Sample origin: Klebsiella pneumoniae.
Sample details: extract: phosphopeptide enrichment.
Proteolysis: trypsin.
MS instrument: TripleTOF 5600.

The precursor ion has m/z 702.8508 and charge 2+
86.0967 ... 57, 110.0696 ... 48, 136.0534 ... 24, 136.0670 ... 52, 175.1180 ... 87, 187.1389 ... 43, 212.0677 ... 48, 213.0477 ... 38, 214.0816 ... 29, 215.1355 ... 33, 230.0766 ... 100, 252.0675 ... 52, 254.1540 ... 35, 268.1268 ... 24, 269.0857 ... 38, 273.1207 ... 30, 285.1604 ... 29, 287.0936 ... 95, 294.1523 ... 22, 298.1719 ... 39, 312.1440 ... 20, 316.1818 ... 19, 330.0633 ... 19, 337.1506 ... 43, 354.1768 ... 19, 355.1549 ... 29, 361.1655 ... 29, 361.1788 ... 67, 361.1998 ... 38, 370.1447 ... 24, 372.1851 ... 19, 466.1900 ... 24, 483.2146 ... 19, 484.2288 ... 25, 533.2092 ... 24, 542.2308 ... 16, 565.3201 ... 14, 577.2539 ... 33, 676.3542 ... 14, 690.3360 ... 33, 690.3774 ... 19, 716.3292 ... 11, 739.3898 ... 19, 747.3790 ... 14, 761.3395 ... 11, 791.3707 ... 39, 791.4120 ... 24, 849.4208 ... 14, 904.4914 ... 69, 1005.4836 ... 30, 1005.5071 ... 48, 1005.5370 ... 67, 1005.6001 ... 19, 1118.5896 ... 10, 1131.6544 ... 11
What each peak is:
86.10  Imm-L/I
175.12  y1
212.07  b2-H2O
213.05  b2-NH3
215.14  int. IT
230.08  b2
269.09  b3-H2O
273.12  y2-NH3
287.09  b3
298.17  int. TLT-H2O
316.18  int. TLT
361.18  y3
483.21  b5-H2O
577.25  y5
690.34  y6
791.37  y7
904.49  y8
1005.51  y9
1118.59  y10
Proposed peptide: DNGITLTITDADR (secure, 99%)
Modified residues: none
Molecular formula: C57H97N17O24
Calculated mass: 1403.6892 Da
Precursor mass error: -1.6 ppm
Bonds covered: 9 of 12
Measured neutral mass: 1403.687 Da
Order not fixed by the main ion series: D1-N2, T9-D10, A11-D12